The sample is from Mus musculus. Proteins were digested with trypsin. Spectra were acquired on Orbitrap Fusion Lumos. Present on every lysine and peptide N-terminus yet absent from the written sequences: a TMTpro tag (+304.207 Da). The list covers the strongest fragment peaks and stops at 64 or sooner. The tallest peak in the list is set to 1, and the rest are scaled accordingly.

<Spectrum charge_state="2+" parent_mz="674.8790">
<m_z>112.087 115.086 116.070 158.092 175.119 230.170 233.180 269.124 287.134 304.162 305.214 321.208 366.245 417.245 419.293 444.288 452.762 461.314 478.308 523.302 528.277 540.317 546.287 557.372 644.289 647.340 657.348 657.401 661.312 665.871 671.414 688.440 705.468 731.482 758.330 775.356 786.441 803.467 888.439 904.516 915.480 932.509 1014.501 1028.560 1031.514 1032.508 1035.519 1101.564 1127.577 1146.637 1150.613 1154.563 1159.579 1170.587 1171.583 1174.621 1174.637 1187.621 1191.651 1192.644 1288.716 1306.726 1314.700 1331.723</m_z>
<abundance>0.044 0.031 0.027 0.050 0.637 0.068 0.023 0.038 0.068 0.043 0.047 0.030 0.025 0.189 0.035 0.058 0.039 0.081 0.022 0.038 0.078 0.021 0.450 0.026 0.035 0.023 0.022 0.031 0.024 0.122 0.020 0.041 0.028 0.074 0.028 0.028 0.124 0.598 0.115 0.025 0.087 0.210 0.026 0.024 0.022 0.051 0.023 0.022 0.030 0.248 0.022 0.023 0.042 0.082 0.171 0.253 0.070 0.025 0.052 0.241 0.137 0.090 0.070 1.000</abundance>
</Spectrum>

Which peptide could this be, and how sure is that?
1. RINDEIER (firm)

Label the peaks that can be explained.
y1 = 175.119 | b4 = 803.467 | y4 = 546.287 | a7 = 1146.637 | b5 = 932.509 | y3 = 417.245 | b4-NH3 = 786.441 | precursor-H2O++ = 665.871 | y7 = 888.439 | b5-NH3 = 915.480 | b1 = 461.314 | y4-H2O = 528.277 | b7 = 1174.637 | y2-NH3 = 287.134 | y1-NH3 = 158.092 | tag ion = 305.214 | immonium R-NH3 = 112.087 | y2 = 304.162 | b3 = 688.440 | b6++ = 523.302 | y5-NH3 = 644.289 | y6 = 775.356 | y6-NH3 = 758.330 | b2-NH3 = 557.372 | a5 = 904.516 | y5 = 661.312 | b6-NH3 = 1028.560 | b3-NH3 = 671.414

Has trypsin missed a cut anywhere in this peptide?
1, located after R1.